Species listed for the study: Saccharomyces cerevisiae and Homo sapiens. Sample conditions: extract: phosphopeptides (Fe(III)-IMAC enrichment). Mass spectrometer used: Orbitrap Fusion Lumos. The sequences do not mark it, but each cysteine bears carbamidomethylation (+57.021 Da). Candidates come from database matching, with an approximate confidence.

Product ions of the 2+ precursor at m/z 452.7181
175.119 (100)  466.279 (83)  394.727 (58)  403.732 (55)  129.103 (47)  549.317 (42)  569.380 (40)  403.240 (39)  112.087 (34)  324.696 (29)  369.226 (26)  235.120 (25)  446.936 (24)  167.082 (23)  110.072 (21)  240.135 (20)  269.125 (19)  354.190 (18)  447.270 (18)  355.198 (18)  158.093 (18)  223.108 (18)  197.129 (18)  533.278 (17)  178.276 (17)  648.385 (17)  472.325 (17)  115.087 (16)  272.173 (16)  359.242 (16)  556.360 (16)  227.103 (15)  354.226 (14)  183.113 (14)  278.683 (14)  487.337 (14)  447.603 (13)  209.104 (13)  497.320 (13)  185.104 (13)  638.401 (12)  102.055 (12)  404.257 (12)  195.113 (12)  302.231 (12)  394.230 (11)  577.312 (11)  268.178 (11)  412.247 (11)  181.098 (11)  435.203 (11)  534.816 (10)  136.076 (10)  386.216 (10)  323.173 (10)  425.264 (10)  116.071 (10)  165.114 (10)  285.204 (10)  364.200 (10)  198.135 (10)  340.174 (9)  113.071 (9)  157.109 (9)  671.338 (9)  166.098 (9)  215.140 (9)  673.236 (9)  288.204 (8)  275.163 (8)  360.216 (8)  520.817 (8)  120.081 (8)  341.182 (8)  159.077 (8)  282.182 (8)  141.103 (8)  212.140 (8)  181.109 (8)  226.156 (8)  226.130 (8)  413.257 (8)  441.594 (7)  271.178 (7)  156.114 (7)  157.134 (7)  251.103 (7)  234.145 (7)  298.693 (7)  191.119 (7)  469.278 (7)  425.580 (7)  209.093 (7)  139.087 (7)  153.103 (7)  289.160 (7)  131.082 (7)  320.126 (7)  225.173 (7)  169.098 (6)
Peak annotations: y1+ = 175.119 | y2+ = 272.173 | y3+ = 369.226 | y4+ = 466.279 | b2+ = 159.077 | y1-H2O+ = 157.109 | y1-NH3+ = 158.093 | y5-H3PO4+ = 549.317 | y5-H3PO4++ = 275.163 | y6-H3PO4+ = 648.385 | y6-H3PO4++ = 324.696 | b3-H2O+ = 240.135 | b4-H3PO4+ = 341.182 | a2+ = 131.082 | precursor-H3PO4++ = 403.732 | imm. R-NH3 = 112.087
Best hit: GTVT[Phospho]PPPR
Probability correct: 99%
Modified residues: phosphorylation on T4
Molecular formula: C36H62N11O14P
Calculated monoisotopic mass: 903.4215 Da
Share of listed intensity explained: 31%
Bond coverage: 5 of 7
Precursor neutral mass: 903.422 Da
Stretches of unproven order: G1-T2, V3-T4